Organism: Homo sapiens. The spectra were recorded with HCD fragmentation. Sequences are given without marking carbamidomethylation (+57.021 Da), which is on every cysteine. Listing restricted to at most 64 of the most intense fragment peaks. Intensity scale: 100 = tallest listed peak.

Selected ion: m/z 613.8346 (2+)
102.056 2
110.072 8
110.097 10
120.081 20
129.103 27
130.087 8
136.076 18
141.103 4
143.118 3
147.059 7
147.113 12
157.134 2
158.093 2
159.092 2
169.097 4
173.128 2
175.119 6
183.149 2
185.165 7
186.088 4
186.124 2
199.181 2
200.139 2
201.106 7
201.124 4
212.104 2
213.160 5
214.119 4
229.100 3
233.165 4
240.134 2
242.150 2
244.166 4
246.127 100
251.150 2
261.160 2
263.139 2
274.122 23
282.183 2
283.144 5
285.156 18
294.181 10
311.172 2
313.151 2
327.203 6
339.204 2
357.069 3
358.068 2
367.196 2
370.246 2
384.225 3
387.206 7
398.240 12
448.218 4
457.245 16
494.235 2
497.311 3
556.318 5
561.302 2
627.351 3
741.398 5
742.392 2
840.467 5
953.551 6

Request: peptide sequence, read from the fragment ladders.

Precursor at m/z 613.8346 and 2+, hence neutral mass 1225.655 Da.

y ions in order from the C-terminus, measured from water plus a proton (19.018):
y1 147.113: +128.095 = K
y2 294.181: +147.068 = F
y3 457.245: +163.064 = Y
y4 556.318: +99.073 = V
y5 627.351: +71.033 = A
y6 741.398: +114.047 = N
y7 840.467: +99.069 = V
y8 953.551: +113.084 = L/I
Last y ion to MH+: 273.11 = a mass that would fit C(+57.02) + L/I, or S + W

b ladder from the N-terminus, baseline proton = 1.007:
b2 274.122: +273.115 = a mass that would fit C(+57.02) + L/I, or S + W
b3 387.206: +113.084 = L/I

Together the steps give [273.115 Da]LVNAVYFK, with each open stretch written as its mass. L = Leu or Ile.

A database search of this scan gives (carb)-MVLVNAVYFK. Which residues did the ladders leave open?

- (carb)-MV: calculated 273.115, observed 273.115
The whole peptide comes to 1225.653 Da, against 1225.655 measured.

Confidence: almost certain
Peak annotations:
- imm(F), 120.081
- y1-H2O, 129.103
- y1-NH3, 130.087
- imm(Y), 136.076
- a1, 147.059
- y1, 147.113
- int. NA-CO, 158.093
- int. VL-CO, 185.165
- int. NA, 186.088
- int. VN-CO, 186.124
- int. VL, 213.160
- int. VN, 214.119
- a2, 246.127
- int. VY, 263.139
- b2, 274.122
- int. VNA, 285.156
- y2, 294.181
- int. LVN, 327.203
- int. VNAV, 384.225
- b3, 387.206
- int. LVNA, 398.240
- int. NAVY, 448.218
- y3, 457.245
- y4, 556.318
- y5, 627.351
- y6, 741.398
- y7, 840.467
- y8, 953.551